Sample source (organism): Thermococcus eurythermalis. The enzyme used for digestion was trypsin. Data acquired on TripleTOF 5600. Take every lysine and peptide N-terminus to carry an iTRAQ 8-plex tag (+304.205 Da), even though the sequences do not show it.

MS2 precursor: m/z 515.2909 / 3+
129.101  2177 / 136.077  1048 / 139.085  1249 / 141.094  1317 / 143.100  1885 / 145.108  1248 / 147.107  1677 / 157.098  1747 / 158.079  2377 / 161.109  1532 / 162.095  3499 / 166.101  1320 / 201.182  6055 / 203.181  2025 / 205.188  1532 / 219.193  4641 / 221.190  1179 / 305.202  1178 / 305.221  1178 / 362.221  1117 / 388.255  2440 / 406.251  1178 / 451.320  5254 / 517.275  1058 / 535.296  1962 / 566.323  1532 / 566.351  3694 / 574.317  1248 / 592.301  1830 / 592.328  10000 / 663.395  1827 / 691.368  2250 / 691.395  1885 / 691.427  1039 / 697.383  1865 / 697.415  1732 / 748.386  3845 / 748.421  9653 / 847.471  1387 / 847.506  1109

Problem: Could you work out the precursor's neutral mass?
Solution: Applying (m/z − 1.00728) × 3 yields 1542.851 Da.

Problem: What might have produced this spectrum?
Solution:
#1 TEGVGVMDK | 0.99

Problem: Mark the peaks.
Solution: 592.33: b3; 748.42: b5; 451.32: y1; 566.35: y2; 129.10: internal GV-CO; 535.30: b2; 691.40: b4; 697.38: y3; 663.40: a4; 157.10: internal GV; 847.47: b6; 574.32: b3-H2O; 406.25: b1; 517.28: b2-H2O

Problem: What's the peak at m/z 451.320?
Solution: The peak at m/z 451.320 comes from y1, that is, the last residue (K), charge 1+.

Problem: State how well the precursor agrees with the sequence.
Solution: The m/z should be 515.2918 in theory, so the error is -1.8 ppm.

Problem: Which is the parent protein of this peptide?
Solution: NADH-quinone oxidoreductase subunit D (TEU_08445, A0A097QV46), residues 221 to 229.

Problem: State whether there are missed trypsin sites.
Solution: None.